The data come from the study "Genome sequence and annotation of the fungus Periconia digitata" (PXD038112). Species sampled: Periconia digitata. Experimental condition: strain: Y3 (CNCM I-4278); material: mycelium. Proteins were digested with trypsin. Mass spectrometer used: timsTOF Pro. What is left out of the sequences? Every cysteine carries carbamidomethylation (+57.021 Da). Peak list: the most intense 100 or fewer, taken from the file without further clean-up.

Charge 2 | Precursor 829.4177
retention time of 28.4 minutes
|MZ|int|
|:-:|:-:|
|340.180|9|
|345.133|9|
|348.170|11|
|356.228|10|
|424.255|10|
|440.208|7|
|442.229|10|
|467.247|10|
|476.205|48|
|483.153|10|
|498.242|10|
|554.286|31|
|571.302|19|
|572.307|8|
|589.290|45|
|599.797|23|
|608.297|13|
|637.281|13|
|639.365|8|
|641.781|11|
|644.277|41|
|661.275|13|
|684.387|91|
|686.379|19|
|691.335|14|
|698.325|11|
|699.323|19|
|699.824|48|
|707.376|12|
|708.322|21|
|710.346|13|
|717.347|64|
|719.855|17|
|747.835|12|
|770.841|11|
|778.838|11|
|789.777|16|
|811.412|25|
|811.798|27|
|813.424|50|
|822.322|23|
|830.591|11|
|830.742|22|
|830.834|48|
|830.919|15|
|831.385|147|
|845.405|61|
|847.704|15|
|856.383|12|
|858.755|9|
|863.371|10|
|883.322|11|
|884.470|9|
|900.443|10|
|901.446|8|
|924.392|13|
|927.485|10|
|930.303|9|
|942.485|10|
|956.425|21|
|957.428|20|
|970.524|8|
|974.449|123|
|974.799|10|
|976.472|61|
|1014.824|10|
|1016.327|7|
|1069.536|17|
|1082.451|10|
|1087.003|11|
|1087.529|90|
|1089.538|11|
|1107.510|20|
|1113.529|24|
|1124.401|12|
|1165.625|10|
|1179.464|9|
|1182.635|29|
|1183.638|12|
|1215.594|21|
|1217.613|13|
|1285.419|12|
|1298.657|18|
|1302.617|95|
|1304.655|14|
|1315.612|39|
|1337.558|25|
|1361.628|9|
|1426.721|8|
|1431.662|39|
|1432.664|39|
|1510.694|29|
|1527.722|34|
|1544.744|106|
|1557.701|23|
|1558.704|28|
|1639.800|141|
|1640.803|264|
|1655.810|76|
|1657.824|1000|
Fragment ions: y4 = 476.21, y5 +L = 589.29, y6 +Q = 717.35, y7 +Q = 845.41, y8 +E = 974.45, y9 +L = 1087.53, y10 +Q = 1215.59, y10 2+ = 608.30, y11 +S = 1302.62, y12 +E = 1431.66, y13 +L = 1544.74, b5 = 571.30, b6 +L = 684.39, b7 +E = 813.42, b9 +QQ = 1069.54, b10 +L = 1182.64, y13-NH3 = 1527.72, precursor = 1657.82, b5 isotope = 572.31, b10 isotope = 1183.64, y12 isotope = 1432.66
First choice: ILESQLEQQLDEGR (prob. 99%)
PTMs: none | Chemical formula: C69H116N20O27 | Calculated monoisotopic mass: 1656.8319 Da | Error: -6.7 ppm | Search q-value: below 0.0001 | Protein: Nucleoporin Nup159/Nup146 N-terminal domain-containing protein (PDIGIT_LOCUS11973, A0A9W4UQA7) | Residues: 1174-1187 | Taxon: Periconia digitata | Observed mass: 1656.821 Da